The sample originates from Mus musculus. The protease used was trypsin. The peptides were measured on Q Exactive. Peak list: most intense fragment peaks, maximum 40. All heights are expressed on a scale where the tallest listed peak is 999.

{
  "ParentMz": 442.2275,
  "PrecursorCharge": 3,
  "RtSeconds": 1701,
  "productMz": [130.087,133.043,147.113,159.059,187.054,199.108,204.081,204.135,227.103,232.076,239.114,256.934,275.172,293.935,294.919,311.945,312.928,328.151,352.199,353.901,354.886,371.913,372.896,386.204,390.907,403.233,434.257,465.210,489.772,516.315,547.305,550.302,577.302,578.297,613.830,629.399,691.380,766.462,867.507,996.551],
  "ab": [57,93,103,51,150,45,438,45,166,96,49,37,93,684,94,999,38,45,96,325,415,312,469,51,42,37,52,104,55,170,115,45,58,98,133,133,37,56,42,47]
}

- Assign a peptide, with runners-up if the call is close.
  1) C[Carbamidomethyl]APETHLIQAGK (99%)

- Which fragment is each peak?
  - y1-NH3, 130.087
- a1, 133.043
- y1, 147.113
- a2, 204.081
- y2, 204.135
- b2, 232.076
- y3, 275.172
- PET internal, 328.151
- THL internal, 352.199
- y4-NH3, 386.204
- y4, 403.233
- y8++, 434.257
- PETH internal, 465.210
- y9-H2O++, 489.772
- y5, 516.315
- y10++, 547.305
- PETHL internal, 578.297
- y6, 629.399
- PETHLI internal, 691.380
- y7, 766.462
- y8, 867.507
- y9, 996.551